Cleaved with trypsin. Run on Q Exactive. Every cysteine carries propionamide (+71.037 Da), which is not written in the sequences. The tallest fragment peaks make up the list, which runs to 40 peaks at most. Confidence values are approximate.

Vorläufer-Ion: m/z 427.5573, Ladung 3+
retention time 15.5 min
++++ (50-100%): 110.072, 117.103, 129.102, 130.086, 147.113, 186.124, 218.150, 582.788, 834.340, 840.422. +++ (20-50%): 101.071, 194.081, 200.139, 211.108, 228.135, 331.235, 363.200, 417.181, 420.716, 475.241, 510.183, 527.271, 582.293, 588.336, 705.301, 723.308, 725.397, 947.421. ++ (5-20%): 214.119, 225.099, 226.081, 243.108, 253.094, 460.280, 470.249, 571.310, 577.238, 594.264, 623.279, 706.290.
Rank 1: VQNVDHQEIAK (0.99)
Precursor error: -1.6 ppm
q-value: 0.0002
Observed mass: 1279.650 Da
Order taken from the database: V1-Q2
Peak assignments: y1 (147.113), y2 (218.150), y3 (331.235), y4 (460.280), y5 (588.336), y6 (725.397), y6^2 (363.200), y7 (840.422), y7^2 (420.716), y8^2 (470.249), y9^2 (527.271), b2 (228.135), y1-H2O (129.102), y1-NH3 (130.086), y5-NH3 (571.310), y10-H2O^2 (582.293), y10-NH3^2 (582.788), b2-NH3 (211.108), a2 (200.139), int(NV-CO) (186.124), int(NV) (214.119), int(DH-CO) (225.099), int(QN) (243.108), int(DH) (253.094), imm. Q (101.071), imm. H (110.072)